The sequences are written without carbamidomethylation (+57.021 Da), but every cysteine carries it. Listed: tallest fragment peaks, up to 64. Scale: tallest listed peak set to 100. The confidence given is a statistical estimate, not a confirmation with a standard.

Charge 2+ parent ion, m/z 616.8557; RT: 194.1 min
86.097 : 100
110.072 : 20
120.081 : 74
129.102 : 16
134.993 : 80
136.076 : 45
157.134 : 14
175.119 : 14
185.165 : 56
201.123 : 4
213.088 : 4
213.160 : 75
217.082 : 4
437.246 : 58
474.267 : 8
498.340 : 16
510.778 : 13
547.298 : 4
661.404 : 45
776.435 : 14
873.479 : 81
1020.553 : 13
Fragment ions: 175.12 y1 | 498.34 y4 | 661.40 y5 | 776.44 y6 | 873.48 y7 | 437.25 y7++ | 1020.55 y8 | 510.78 y8++ | 213.16 b2 | 185.17 a2 | 213.09 internal PD | 86.10 imm L/I | 120.08 imm F | 136.08 imm Y
Candidates, best first:
1. VLFPDYPILR | 70%
2. VIFPDYPILR | 25%
Leucine and isoleucine cannot be told apart here.
Observed mass: 1231.697 Da

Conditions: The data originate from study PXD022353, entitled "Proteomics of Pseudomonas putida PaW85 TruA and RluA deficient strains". Sample: Pseudomonas putida KT2440. Recorded for this sample: strain: PaW85 (KT2440 isogenic); material: whole cells; genotype: wild type; medium: M9 glucose + casamino acids; time: mid-log phase. The digest was prepared with trypsin. MS used: LTQ Orbitrap XL.